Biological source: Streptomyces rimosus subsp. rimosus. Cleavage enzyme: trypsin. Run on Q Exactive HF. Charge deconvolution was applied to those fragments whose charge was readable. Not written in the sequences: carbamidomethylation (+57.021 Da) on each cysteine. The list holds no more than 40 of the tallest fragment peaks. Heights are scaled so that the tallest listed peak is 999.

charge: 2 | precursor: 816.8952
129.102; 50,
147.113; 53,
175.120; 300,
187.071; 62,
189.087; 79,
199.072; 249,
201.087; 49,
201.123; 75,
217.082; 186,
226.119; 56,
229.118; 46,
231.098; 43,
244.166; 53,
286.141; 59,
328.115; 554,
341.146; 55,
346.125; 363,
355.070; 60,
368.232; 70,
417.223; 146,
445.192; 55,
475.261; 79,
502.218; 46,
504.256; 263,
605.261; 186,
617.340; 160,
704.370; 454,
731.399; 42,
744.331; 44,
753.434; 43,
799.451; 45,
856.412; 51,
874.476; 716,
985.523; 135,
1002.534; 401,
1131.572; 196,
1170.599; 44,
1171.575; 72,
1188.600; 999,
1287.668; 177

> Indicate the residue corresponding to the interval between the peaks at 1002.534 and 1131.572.
Observed difference: 129.038. Matching residue: glutamate (E). Residue mass: 129.043.

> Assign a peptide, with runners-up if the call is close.
#1 DTEVGEQGLSLSGGQR (confident)

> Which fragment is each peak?
y1 = 175.120 | y4 = 417.223 | y5 = 504.256 | y6 = 617.340 | y7 = 704.370 | y9 = 874.476 | y10 = 1002.534 | y11 = 1131.572 | y12 = 1188.600 | y13 = 1287.668 | b2 = 217.082 | b3 = 346.125 | b4 = 445.192 | b5 = 502.218 | y8-H2O = 799.451 | y12-H2O = 1170.599 | y12-NH3 = 1171.575 | b2-H2O = 199.072 | b3-H2O = 328.115 | a2 = 189.087 | int GE = 187.071 | int LS = 201.123 | int EV = 229.118 | int TE = 231.098 | int EVG = 286.141